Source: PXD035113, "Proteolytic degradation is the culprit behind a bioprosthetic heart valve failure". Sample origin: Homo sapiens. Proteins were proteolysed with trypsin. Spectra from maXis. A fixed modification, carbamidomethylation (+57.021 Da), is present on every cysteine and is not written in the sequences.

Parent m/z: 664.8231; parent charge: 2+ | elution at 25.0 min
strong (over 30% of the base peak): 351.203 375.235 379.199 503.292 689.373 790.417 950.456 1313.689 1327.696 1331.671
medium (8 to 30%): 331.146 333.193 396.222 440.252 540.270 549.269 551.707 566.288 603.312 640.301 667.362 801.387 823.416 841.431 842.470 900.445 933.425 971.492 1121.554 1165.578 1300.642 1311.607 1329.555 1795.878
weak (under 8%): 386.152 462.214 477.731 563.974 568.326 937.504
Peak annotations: 375.235 (y3 +SLR), 503.292 (y4 +Q), 689.373 (y5 +W), 790.417 (y6 +T), 950.456 (y7 +C), 379.199 (b4), 933.425 (y7-NH3), 351.203 (a4), 331.146 (GLC internal)
Interpretation: (-18.01)-EPGLCTWQSLR, 65%
Precursor neutral mass: 1327.632 Da